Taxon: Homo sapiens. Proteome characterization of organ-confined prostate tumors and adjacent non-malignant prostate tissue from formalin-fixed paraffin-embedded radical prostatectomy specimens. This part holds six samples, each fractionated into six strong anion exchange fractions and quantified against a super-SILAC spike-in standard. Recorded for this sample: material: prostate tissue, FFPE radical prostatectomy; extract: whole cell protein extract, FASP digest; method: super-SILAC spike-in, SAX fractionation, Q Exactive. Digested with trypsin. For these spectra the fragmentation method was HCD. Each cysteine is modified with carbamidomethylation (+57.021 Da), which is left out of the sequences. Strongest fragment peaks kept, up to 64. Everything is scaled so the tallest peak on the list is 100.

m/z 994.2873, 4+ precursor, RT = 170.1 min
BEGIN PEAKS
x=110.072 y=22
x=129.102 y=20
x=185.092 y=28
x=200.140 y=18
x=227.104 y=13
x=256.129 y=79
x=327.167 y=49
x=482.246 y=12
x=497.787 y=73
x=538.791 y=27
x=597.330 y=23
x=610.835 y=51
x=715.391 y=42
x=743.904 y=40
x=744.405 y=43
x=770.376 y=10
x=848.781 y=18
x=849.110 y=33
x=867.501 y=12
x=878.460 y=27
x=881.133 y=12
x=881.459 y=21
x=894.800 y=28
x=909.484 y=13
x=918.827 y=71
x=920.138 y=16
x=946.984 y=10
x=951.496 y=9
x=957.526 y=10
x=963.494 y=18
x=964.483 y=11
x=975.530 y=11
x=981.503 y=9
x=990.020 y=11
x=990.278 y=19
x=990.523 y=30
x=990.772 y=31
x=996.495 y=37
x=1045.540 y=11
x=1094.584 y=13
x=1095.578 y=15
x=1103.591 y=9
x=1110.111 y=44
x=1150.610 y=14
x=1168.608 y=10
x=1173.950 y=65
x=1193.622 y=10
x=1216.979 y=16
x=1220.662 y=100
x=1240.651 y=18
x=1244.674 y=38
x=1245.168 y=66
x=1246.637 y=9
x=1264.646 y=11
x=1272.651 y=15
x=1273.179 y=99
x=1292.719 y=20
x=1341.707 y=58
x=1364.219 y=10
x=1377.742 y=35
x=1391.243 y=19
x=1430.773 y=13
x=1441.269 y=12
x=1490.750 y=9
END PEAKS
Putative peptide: (+43.01)-AAAAKPNNLSLVVHGPGDLRLENYPIPEPGPNEVLLR
Confidence in the match: strong, 90%
Modified residues: carbamylation on the N-terminus
Molecular formula: C177H285N51O53
Calculated monoisotopic mass: 3973.1174 Da
Mass error: +0.7 ppm
Explained intensity: 71%
Cleavages seen: 13 of 36
Protein: Sorbitol dehydrogenase (SORD, Q00796)
Organism: Homo sapiens
Peak labels: 1220.662 (y11), 1273.179 (y23++), 497.787 (y9++), 918.827 (b26+++), 1245.168 (y22++ 13C), 1341.707 (y24++), 610.835 (y11++), 1110.111 (y19++), 744.405 (b15++ 13C), 715.391 (b14++), 743.904 (b15++), 1244.674 (y22++), 1377.742 (b26++), 849.110 (y23+++), 990.772 (prec-NH3++++ 13C3), 990.523 (prec-NH3++++ 13C2), 894.800 (y24+++), 538.791 (b11-H2O++), 878.460 (b18++), 597.330 (b12++), 110.072 (Imm-H), 1292.719 (b13), 990.278 (prec-NH3++++ 13C), 1391.243 (y25++), 200.140 (internal-AK), 963.494 (b10-H2O), 848.781 (b24+++), 1272.651 (b24++), 1430.773 (y13), 1094.584 (b11), 227.104 (internal-PE), 482.246 (b10-H2O++), 881.133 (b25+++), 975.530 (y17++), 1264.646 (y23-NH3++), 1045.540 (b30+++), 990.020 (prec-NH3++++), 964.483 (b10-NH3), 981.503 (b10)